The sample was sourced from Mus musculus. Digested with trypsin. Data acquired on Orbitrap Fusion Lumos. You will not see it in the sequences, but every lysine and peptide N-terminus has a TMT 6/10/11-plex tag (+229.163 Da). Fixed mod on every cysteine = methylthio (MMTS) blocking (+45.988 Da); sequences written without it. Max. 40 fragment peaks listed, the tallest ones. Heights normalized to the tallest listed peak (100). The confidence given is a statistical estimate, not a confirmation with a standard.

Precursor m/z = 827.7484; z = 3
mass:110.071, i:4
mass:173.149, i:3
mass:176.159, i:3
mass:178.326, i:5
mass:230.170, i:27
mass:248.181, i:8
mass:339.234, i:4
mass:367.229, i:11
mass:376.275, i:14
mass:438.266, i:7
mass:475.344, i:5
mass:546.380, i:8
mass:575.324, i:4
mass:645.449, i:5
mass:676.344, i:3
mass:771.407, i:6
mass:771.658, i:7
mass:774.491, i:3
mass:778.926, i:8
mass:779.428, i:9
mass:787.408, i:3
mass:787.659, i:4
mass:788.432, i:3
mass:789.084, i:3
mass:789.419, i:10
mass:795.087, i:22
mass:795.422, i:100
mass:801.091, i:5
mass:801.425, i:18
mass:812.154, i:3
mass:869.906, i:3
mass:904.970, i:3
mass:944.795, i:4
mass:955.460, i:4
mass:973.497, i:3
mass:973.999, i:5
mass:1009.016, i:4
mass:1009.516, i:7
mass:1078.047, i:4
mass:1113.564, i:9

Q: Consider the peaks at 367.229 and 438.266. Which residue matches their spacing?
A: The interval measures 71.037 and matches alanine (A), residue mass 71.037.

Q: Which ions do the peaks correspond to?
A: 376.28 (y1), 475.34 (y2), 546.38 (y3), 645.45 (y4), 774.49 (y5), 367.23 (b1), 438.27 (b2), 575.32 (b3), 778.93 (y12-H3PO4²⁺), 904.97 (y14-H3PO4²⁺), 973.50 (y15-H3PO4²⁺), 1009.02 (y16-H3PO4²⁺), 676.34 (b10-H3PO4²⁺), 869.91 (b13-H3PO4²⁺), 339.23 (a1), 795.09 (prec-H3PO4³⁺), 110.07 (imm H), 230.17 (cleaved tag), 779.43 (y12-H3PO4²⁺+i), 974.00 (y15-H3PO4²⁺+i), 1009.52 (y16-H3PO4²⁺+i)

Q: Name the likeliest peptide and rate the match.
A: HAHHDLGRES(+79.97)EEEVAVK
How sure: 0.99
Next best: n/a

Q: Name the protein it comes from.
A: Histidine rich calcium binding protein (Hrc, G5E8J6), residues 412 to 428.

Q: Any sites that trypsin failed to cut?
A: 1 skipped, after R8.